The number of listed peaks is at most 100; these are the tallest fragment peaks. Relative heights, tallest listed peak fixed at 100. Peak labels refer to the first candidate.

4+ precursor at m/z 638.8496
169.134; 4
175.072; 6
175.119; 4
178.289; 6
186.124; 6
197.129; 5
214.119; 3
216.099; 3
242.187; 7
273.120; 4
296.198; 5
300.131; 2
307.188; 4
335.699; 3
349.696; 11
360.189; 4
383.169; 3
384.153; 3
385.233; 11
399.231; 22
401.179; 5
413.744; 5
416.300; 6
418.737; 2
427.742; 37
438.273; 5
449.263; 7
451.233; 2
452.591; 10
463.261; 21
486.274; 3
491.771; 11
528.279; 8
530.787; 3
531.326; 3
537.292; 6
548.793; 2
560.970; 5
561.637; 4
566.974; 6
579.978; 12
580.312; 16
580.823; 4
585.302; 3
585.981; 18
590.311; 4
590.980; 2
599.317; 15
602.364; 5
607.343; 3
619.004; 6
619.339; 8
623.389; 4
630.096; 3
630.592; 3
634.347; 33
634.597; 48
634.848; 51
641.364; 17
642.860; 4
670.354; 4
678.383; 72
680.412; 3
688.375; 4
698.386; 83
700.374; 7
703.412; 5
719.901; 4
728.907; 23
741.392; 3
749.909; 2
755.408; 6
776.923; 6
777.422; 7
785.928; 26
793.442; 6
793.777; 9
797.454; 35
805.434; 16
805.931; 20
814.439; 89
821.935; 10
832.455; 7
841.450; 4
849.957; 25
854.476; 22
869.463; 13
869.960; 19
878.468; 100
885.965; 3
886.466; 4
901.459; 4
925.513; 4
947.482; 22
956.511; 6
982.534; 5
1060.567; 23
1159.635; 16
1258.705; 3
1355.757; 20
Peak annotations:
  878.468 y17++
  814.439 y15++
  698.386 b8
  678.383 y12++
  634.848 prec-NH3++++ isotope
  634.597 prec-NH3++++
  427.742 b10++
  797.454 b9
  634.347 prec-H2O++++
  785.928 y14++
  849.957 y16++
  728.907 y13++
  1060.567 y9
  854.476 b10
  399.231 b9++
  947.482 y8
  463.261 b11++
  1355.757 y12
  805.931 y15-NH3++
  869.960 y17-NH3++
  585.981 y17+++
  641.364 b7
  805.434 y15-H2O++
  1159.635 y10
  599.317 b14++
  869.463 y17-H2O++
  491.771 b12++
  349.696 b8++
  452.591 y12+++
  793.777 y24+++ isotope
  528.279 b6
  619.339 y18+++ isotope
  832.455 y7
  242.187 internal IK
  777.422 y14-NH3++
  186.124 internal GK
  416.300 y3
  619.004 y18+++
  175.072 b2
  793.442 y24+++
  566.974 y16+++
  776.923 y14-H2O++
  956.511 y19++
  296.198 internal PVV
  602.364 y5
  197.129 internal PV
  438.273 internal PAIGV
  703.412 y6
  982.534 b12
  590.311 b14-H2O++
  175.119 y1
  841.450 y16-NH3++
  719.901 y13-H2O++
  169.134 internal PV-CO
  360.189 b4
  925.513 b11
  688.375 b16-H2O++
  273.120 internal GNT
  531.326 y4
  1258.705 y11
  214.119 internal GVG
  216.099 internal NT
  530.787 y9++
  486.274 y13+++
  548.793 b13++
  300.131 internal GAGN
  418.737 b10-H2O++
Best match: SSGKPAIGVGAGNTPVVIDETADIKR (prob. 99%)
Mods: none; Formula: C109H186N32O38; Intensity explained: 87%; Specificity: one end was not made by the enzyme

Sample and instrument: Derived from Escherichia coli. Recorded for this sample: fraction: peptide SEC fraction 8. The proteins underwent trypsin digestion. Setup: Orbitrap Fusion Lumos, HCD.